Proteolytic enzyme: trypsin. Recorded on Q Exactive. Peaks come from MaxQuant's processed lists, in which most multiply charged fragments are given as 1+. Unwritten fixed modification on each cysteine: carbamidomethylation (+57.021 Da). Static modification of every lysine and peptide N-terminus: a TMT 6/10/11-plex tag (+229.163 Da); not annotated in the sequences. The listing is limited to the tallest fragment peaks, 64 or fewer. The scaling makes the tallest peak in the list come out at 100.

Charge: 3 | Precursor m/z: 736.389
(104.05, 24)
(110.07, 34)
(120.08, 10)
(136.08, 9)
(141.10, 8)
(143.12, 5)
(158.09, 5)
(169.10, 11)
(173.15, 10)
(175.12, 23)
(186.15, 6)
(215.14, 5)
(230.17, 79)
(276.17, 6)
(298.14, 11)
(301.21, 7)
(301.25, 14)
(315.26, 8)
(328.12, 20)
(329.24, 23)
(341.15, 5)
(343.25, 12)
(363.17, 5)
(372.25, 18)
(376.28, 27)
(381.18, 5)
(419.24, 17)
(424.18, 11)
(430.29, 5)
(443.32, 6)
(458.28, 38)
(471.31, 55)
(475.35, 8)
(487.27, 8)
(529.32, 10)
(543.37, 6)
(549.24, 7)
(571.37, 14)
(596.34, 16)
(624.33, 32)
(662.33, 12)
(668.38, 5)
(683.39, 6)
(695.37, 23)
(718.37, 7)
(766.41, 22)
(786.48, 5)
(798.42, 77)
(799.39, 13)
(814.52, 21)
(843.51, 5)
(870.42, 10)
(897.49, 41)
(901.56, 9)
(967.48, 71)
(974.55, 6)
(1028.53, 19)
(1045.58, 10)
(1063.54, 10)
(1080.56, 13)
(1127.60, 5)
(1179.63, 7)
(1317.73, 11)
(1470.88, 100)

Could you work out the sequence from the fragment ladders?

Neutral mass 2206.145 Da (precursor m/z 736.389, 3+).

Beginning at water plus a proton (19.018), read the y ions from the C-terminus:
y1 175.12: +156.10 = R
y3 419.24: +244.12 = tentatively F + P, or L/I + M, order unknown
y5 662.33: +243.09 = tentatively D + Q, or E + N, or G + W, order unknown
y6 799.39: +137.06 = H
y7 870.42: +71.03 = A
y8 967.48: +97.06 = P
y9 1080.56: +113.08 = L/I
y10 1179.63: +99.07 = V
Subtracting the last y ion from MH+: 1027.52 = an unresolved gap

b ions: N-terminus first, starting mass one proton (1.007):
b1 301.21: +300.20 = A with the terminal +229.16
b2 372.25: +71.04 = A
b3 471.31: +99.06 = V
b5 683.39: +212.08 = tentatively D + P, order unknown
b6 798.42: +115.03 = D
b7 897.49: +99.07 = V
b8 1028.53: +131.04 = M
b9 1127.60: +99.07 = V

Combined: AAV[212.08 Da]DVMVLPAH[243.09 Da][244.12 Da]R. These steps give only the mass of each gap. I and L are not distinguished.

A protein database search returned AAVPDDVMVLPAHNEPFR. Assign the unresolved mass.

Gap 212.08 -> PD (212.080)
Gap 243.09 -> NE (243.086)
Gap 244.12 -> PF (244.121)
Whole peptide: calculated 2206.141 Da, measured 2206.145.

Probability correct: 99%
Ion assignments:
230.17,tag ion
798.42,b_6
967.48,y_8
471.31,b_3
897.49,b_7
110.07,immonium H
104.05,immonium M
175.12,y_1
328.12,PDD internal
1028.53,b_8
372.25,b_2
419.24,y_3
1080.56,y_9
799.39,y_6
662.33,y_5
169.10,PA internal
870.42,y_7
120.08,immonium F
1063.54,y_9-NH3
141.10,PA-CO internal
301.21,b_1
1179.63,y_10
549.24,PAHNE internal
683.39,b_5
443.32,a_3
341.15,NEP internal
1127.60,b_9
158.09,y_1-NH3